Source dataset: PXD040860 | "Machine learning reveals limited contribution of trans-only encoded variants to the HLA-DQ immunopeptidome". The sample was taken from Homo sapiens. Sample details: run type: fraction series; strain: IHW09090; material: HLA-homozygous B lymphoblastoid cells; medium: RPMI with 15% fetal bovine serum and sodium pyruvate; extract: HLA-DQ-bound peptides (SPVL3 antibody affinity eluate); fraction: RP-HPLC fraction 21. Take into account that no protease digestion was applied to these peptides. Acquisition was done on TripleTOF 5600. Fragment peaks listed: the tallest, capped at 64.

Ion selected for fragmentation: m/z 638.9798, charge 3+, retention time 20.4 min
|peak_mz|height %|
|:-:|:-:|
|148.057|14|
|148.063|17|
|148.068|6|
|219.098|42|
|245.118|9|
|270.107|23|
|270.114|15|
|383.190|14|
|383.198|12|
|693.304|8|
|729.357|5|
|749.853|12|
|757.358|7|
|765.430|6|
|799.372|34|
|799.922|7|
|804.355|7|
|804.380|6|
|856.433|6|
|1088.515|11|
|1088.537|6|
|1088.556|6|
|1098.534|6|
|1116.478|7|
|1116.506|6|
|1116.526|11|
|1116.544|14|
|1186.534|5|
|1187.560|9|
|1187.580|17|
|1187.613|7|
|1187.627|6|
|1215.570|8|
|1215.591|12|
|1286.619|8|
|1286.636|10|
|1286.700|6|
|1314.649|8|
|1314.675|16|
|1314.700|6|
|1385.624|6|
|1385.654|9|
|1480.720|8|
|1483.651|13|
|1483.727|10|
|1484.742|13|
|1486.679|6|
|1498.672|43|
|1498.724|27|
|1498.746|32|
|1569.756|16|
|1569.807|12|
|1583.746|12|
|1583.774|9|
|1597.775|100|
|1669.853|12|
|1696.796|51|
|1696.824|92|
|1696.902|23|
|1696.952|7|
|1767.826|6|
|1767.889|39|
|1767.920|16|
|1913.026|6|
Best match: LPGDPFDNSSRPSQVVAE
ID confidence: 90%
Elemental formula: C82H127N23O30
Monoisotopic mass: 1913.9119 Da
Precursor mass error: +2.9 ppm
Matched intensity: 44%
Bond coverage: 6 of 17
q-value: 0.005
Protein's organism: Homo sapiens
Order not shown by the fragments: L1-D4, P5-R11, P12-Q14
Peak identities: y1 (148.06), y2 (219.10), internal PGD (270.11), b4 (383.19), b14^2 (749.85), b15^2 (799.37), b11 (1186.53), b14 (1498.67), a15 (1569.76), b15 (1597.78), b16 (1696.82), b17 (1767.89)